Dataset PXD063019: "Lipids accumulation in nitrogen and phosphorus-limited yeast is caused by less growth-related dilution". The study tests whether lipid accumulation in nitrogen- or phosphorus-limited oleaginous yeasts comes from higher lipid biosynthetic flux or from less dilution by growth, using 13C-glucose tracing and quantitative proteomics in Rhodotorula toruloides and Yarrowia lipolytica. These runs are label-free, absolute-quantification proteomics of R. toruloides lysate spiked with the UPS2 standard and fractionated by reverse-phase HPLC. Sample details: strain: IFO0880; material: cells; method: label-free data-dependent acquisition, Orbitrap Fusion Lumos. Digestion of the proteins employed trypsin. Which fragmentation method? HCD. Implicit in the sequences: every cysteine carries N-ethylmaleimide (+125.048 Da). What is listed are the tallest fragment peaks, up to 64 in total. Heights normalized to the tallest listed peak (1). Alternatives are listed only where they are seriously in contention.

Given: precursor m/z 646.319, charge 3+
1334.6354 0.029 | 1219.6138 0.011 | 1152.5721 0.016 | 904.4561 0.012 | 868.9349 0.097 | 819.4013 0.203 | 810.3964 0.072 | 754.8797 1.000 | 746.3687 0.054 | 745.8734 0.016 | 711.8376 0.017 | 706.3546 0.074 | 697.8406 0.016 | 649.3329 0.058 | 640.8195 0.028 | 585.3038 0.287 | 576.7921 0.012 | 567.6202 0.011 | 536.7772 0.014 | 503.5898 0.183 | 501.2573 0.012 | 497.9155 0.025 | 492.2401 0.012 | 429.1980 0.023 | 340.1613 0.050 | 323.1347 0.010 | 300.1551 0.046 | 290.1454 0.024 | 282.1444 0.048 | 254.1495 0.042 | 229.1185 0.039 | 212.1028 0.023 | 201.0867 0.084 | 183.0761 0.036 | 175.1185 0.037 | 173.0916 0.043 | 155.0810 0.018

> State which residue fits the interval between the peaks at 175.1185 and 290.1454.
The gap comes to 115.0269. The residue that fits is aspartate (D), residue mass 115.0269.

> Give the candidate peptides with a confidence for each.
#1 EAVEPNQPANAQLREDR: very strong, 99%

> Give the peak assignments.
a2 at 173.09; y1 at 175.12; b2-H2O at 183.08; b2 at 201.09; internal-PN at 212.10; internal-VE at 229.12; b3-H2O at 282.14; y2 at 290.15; b3 at 300.16; internal-PNQ at 340.16; b4 at 429.20; y8++ at 501.26; y9++ at 536.78; y10-NH3++ at 576.79; y10++ at 585.30; y11-NH3++ at 640.82; y11++ at 649.33; y12-NH3++ at 697.84; y12++ at 706.35; y13-H2O++ at 745.87; y13-NH3++ at 746.37; y13++ at 754.88; y14-H2O++ at 810.40; y14++ at 819.40; y15++ at 868.93; y16++ at 904.46; y10-NH3 at 1152.57